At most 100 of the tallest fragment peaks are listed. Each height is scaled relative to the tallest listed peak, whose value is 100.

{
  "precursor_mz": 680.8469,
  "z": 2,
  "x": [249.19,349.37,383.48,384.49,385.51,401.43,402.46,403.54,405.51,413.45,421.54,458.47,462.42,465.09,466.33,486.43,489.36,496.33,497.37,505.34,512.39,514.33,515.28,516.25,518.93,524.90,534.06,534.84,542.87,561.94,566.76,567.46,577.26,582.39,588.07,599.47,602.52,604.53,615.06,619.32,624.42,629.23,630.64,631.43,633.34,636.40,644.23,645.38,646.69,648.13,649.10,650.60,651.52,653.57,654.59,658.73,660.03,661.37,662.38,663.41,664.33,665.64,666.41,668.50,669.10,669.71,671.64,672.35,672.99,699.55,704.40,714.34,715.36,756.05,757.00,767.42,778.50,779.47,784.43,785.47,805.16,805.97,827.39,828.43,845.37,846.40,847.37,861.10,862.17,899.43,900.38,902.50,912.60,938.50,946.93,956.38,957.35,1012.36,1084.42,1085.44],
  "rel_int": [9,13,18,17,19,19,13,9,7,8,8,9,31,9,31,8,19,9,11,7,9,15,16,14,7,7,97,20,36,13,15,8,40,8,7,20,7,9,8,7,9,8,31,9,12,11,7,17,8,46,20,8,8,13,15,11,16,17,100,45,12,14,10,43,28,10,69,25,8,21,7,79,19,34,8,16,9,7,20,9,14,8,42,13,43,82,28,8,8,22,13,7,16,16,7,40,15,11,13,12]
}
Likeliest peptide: YLQELHDISSR 99%
Modifications: none | Molecular formula: C59H93N17O20 | Precursor mass error: +0.7 ppm | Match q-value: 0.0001 | Protein's organism: Bemisia tabaci | Precursor neutral mass: 1359.679 Da
Peak assignments:
* 714.34 = y6
* 671.64 = precursor-H2O++
* 827.39 = y7
* 577.26 = y5
* 956.38 = y8
* 542.87 = y9++
* 462.42 = y4
* 899.43 = b7
* 599.47 = y10++
* 784.43 = b6
* 715.36 = y6 M+1
* 957.35 = y8 M+1
* 1084.42 = y9
* 828.43 = y7 M+1
* 900.38 = b7 M+1
* 1085.44 = y9 M+1
* 249.19 = a2
* 785.47 = b6 M+1
* 629.23 = b5-H2O
* 619.32 = a5

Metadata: The sample was sourced from Bemisia tabaci. Whole-body proteomes of nine laboratory-reared whitefly populations from two cryptic species (MEAM1 and MED) differing in their ability to transmit Tomato yellow leaf curl virus were compared. The aim was to find insect and bacterial symbiont proteins associated with efficient virus transmission, with three biological and three technical replicates per population. Sample details: material: whole adult insects; medium: cotton seedlings. The protein sample was treated with trypsin for digestion. The measurements were made on LTQ Orbitrap Velos. MS2 resolution: low (0.5 m/z tolerance).